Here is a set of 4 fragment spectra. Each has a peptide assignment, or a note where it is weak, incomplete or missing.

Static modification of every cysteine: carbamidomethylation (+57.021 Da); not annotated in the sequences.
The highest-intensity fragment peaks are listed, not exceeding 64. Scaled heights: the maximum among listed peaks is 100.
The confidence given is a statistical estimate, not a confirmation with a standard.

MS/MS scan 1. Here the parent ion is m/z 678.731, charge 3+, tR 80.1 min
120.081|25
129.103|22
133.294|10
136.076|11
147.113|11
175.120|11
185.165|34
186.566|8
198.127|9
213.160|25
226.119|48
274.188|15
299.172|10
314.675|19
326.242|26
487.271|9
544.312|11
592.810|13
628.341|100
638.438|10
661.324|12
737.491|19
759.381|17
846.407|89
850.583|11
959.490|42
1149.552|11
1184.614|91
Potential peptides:
  VLLLVQALPQISMPQEVR (firm, 99%)
PTMs: none
Organism: Homo sapiens
Observed mass: 2033.171 Da
Cleavage: one end was not made by the enzyme
Peaks accounted for: {"175.120": "y1", "185.165": "a2", "213.160": "b2", "226.119": "int(PQ)", "274.188": "y2", "299.172": "int(VQA)", "314.675": "y5(2+)", "326.242": "b3", "592.810": "y10(2+)", "628.341": "y5", "737.491": "b7", "759.381": "y6", "846.407": "y7", "850.583": "b8", "959.490": "y8", "1184.614": "y10"}

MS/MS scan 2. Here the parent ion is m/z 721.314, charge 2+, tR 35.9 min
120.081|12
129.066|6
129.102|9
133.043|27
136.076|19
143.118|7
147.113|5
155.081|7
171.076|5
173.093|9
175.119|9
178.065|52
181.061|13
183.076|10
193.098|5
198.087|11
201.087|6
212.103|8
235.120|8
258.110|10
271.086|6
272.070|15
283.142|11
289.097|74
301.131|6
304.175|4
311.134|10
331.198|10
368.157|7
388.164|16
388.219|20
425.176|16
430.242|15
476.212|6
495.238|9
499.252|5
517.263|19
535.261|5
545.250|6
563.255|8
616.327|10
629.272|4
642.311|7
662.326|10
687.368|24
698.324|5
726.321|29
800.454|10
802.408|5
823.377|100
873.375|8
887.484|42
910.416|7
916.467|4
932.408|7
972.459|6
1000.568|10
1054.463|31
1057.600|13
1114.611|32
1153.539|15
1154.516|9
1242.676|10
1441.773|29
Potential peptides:
  CQVSGSPPHYFY (firm, 99%)
PTMs: only the fixed ones
Organism: Homo sapiens
Observed mass: 1440.613 Da
Cleavage: one end was not made by the enzyme
Peaks accounted for: {"120.081": "imm F", "133.043": "a1", "136.076": "imm Y", "271.086": "b2-H2O", "272.070": "b2-NH3", "289.097": "b2", "388.164": "b3", "495.238": "int(PPHY)", "545.250": "int(PHYF)", "629.272": "y4", "726.321": "y5", "823.377": "y6", "910.416": "y7", "932.408": "b9-H2O", "1054.463": "y9", "1153.539": "y10"}

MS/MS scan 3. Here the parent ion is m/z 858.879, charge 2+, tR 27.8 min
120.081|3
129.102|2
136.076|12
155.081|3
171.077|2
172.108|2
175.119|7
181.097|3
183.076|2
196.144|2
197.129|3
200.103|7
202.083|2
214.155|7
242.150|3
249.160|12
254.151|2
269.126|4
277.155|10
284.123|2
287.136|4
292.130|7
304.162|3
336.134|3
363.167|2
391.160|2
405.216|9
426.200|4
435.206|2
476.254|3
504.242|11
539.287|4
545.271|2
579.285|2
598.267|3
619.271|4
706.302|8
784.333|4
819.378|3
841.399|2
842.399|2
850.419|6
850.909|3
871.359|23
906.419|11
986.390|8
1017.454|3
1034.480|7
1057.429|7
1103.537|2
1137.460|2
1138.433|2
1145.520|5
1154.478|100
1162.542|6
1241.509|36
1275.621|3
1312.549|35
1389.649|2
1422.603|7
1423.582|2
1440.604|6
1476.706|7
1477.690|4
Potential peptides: not identified
Observed mass: 1715.743 Da

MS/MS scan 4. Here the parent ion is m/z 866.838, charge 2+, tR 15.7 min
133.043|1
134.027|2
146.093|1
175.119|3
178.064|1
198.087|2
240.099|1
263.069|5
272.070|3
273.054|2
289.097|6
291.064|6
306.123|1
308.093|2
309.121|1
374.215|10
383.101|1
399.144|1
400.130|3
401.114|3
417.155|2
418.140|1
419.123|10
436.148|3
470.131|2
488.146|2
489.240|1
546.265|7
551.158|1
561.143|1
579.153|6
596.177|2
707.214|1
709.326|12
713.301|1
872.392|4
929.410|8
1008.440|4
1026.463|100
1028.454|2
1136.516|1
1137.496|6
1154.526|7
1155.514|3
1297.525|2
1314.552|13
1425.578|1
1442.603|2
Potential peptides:
  CEQ(deam)CQPGYYGDAQR (tentative, 40%)
Observed mass: 1731.661 Da
Peaks accounted for: {"133.043": "a1", "175.119": "y1", "272.070": "b2-H2O", "289.097": "int(CQ)", "374.215": "y3", "401.114": "b3-H2O", "418.140": "int(Q(deam)CQ)", "419.123": "b3", "489.240": "y4", "546.265": "y5", "551.158": "a4", "561.143": "b4-H2O", "579.153": "b4", "707.214": "b5", "709.326": "y6", "713.301": "y12-H2O(2+)", "872.392": "y7", "929.410": "y8", "1026.463": "y9", "1136.516": "y10-H2O", "1137.496": "y10-NH3", "1154.526": "y10", "1297.525": "y11-NH3", "1314.552": "y11", "1425.578": "y12-H2O"}

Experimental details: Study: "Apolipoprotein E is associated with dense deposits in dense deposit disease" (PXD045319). The sample was taken from Homo sapiens. Proteolysis was carried out with trypsin.